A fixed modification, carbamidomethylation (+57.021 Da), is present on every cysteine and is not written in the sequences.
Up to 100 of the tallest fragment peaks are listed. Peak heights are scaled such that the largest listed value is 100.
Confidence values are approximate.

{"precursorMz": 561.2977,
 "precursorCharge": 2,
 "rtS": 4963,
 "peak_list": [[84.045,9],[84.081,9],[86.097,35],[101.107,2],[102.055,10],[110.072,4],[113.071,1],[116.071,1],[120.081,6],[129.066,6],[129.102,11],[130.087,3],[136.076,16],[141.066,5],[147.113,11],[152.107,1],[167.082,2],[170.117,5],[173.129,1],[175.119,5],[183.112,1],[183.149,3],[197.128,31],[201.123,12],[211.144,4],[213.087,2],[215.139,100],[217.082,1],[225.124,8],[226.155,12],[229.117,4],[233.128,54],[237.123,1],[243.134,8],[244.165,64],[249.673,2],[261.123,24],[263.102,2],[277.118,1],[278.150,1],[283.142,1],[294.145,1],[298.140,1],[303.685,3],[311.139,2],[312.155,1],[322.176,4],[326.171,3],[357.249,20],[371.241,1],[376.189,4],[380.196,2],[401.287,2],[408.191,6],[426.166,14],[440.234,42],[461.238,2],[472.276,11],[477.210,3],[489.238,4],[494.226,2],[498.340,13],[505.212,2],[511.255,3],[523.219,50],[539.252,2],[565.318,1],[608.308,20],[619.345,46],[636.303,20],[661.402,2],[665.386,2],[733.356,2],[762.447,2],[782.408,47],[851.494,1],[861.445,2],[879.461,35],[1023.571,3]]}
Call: ELPYFDLPK, confident
Chemical formula: C55H80N10O15
Theoretical neutral mass: 1120.5805 Da
Mass error: +0.3 ppm
Intensity explained: 83%
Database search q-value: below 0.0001
Species: Streptococcus mutans
Residues whose order the peaks leave open: E1-L2
Fragment matches:
215.139,a2
244.165,y2
233.128,PY-CO internal
523.219,PYFD internal
782.408,y6
619.345,y5
440.234,y7²⁺
879.461,y7
86.097,imm. L/I
261.123,PY internal
636.303,PYFDL internal
357.249,y3
136.076,imm. Y
426.166,YFD internal
226.155,y2-H2O
201.123,DL-CO internal
147.113,y1
129.102,y1-H2O
472.276,y4
102.055,a1
84.081,imm. K-NH3
84.045,imm. E-H2O
243.134,b2
225.124,b2-H2O
120.081,imm. F
408.191,PYF internal
211.144,LP internal
322.176,b3-H2O
229.117,DL internal
376.189,FDL internal
183.149,LP-CO internal
130.087,y1-NH3
326.171,DLP internal
539.252,YFDL internal
263.102,FD internal
101.107,imm. K
733.356,PYFDLP internal
311.139,YF internal
861.445,y7-H2O
283.142,YF-CO internal

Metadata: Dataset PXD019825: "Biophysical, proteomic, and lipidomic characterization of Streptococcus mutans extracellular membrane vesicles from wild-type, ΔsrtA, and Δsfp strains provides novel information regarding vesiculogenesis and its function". Taxon: Streptococcus mutans serotype C. The sample: material: cytoplasmic membrane; medium: Terleckyj defined medium; genotype: wild type. The peptides result from digestion with trypsin. Measurements were performed with Q Exactive HF as the instrument.